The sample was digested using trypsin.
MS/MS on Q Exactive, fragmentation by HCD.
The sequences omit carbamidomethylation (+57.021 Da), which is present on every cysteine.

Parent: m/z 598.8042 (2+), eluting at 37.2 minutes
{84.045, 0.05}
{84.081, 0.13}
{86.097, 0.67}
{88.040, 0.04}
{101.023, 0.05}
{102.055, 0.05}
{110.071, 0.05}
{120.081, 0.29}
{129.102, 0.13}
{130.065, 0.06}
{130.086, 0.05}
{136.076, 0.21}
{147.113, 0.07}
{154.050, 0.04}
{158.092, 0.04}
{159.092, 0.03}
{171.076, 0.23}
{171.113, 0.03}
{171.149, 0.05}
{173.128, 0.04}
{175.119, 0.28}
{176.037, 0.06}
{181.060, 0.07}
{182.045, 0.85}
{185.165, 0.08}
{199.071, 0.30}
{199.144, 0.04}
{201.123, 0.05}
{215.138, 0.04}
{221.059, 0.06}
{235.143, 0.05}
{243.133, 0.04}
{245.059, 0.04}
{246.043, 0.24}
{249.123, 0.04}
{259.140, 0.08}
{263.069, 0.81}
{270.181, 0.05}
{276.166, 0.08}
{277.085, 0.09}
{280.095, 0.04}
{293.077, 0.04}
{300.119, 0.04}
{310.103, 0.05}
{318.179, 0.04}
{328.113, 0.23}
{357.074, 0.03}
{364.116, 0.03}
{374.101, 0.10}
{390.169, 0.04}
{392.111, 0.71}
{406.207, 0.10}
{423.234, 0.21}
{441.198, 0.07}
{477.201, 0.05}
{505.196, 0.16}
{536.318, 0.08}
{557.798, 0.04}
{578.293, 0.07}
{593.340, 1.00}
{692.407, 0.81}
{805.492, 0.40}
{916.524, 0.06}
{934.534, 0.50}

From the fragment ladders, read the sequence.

With m/z 598.8042 and charge 2+, the precursor has a neutral mass of 1195.594 Da.

y ladder as read from the C-terminus, with water plus a proton (19.018) as the base:
y1 175.119: +156.101 = R
y2 276.166: +101.047 = T
y3 423.234: +147.068 = F
y4 536.318: +113.084 = L/I
y5 593.340: +57.022 = G
y6 692.407: +99.067 = V
y7 805.492: +113.085 = L/I
y8 934.534: +129.042 = E
Step from the final y ion to the whole peptide (MH+): 262.07 = a gap that may be D + M(+15.99), or M + M (this step gives no order)

b series (read from the N-terminus; start 1.007, a proton):
b2 263.069: +262.062 = a gap that may be D + M(+15.99), or M + M (this step gives no order)
b3 392.111: +129.042 = E
b4 505.196: +113.085 = L/I

The steps fix [262.062 Da]ELVGLFTR, where a mass stands for residues that they leave open. Mass does not tell L from I, so L stands for either.

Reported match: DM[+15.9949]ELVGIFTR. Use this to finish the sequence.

DM[+15.9949] accounts for the 262.062 gap (calc. 262.062).
Whole peptide: calculated 1195.591 Da, measured 1195.594.

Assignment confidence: firm
Annotated peaks: 84.045 -> imm E-H2O | 86.097 -> imm L/I | 88.040 -> a1 | 102.055 -> imm E | 120.081 -> imm F | 158.092 -> y1-NH3 | 171.113 -> int. GI | 175.119 -> y1 | 199.071 -> b2-CH4SO | 215.138 -> int. EL-CO | 243.133 -> int. EL | 245.059 -> b2-H2O | 249.123 -> int. FT | 259.140 -> y2-NH3 | 263.069 -> b2 | 270.181 -> int. LVG | 276.166 -> y2 | 277.085 -> int. M[+15.9949]E | 318.179 -> int. GIF | 328.113 -> b3-CH4SO | 364.116 -> a3 | 374.101 -> b3-H2O | 390.169 -> int. M[+15.9949]EL | 392.111 -> b3 | 406.207 -> y3-NH3 | 423.234 -> y3 | 441.198 -> b4-CH4SO | 477.201 -> a4 | 505.196 -> b4 | 536.318 -> y4 | 593.340 -> y5 | 692.407 -> y6 | 805.492 -> y7 | 916.524 -> y8-H2O | 934.534 -> y8